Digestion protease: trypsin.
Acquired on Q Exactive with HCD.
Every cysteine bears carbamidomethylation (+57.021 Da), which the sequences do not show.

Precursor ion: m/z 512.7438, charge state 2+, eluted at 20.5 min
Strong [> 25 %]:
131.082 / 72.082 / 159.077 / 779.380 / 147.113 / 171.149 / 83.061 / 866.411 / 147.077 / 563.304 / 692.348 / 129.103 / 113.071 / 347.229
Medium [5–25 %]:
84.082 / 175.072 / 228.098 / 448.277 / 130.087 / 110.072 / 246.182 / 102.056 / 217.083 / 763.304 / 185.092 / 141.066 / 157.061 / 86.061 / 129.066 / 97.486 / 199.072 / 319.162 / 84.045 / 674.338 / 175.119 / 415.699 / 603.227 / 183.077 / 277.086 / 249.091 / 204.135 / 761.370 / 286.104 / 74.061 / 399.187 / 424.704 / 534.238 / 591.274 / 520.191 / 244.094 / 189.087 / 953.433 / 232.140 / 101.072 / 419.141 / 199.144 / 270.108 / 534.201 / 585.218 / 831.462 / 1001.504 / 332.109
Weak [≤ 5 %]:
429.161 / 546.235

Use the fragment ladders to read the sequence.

For the precursor at m/z 512.7438 in charge state 2+, the neutral mass is 1023.473 Da.

Series: y; read from: C-terminus; start: water plus a proton (19.018):
y1 147.113: +128.095 = K
y2 246.182: +99.069 = V
y3 347.229: +101.047 = T
y4 448.277: +101.048 = T
y5 563.304: +115.027 = D
y6 692.348: +129.044 = E
y7 779.380: +87.032 = S
y8 866.411: +87.031 = S
Between the last y ion and the whole peptide (MH+): 158.07 = a gap that may be A + S, or G + T (this step gives no order)

Partial sequence: [gap 158.07]SSEDTTVK.

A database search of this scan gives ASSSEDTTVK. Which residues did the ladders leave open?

- AS: calculated 158.069, observed 158.07
Peptide mass: 1023.472 Da (calculated).

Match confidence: 99%
Peaks accounted for: 131.082 = a2 | 72.082 = imm. V | 159.077 = b2 | 779.380 = y7 | 147.113 = y1 | 866.411 = y8 | 147.077 = internal-SS-28 | 563.304 = y5 | 692.348 = y6 | 129.103 = y1-18 | 347.229 = y3 | 84.082 = imm. K-17 | 175.072 = internal-SS | 228.098 = b3-18 | 448.277 = y4 | 130.087 = y1-17 | 246.182 = y2 | 102.056 = imm. E | 217.083 = internal-SE | 141.066 = b2-18 | 157.061 = internal-SS-18 | 199.072 = internal-SE-18 | 84.045 = imm. E-18 | 674.338 = y6-18 | 761.370 = y7-18 | 74.061 = imm. T | 424.704 = y8-18^2 | 189.087 = internal-SE-28 | 419.141 = internal-SSED | 332.109 = internal-SED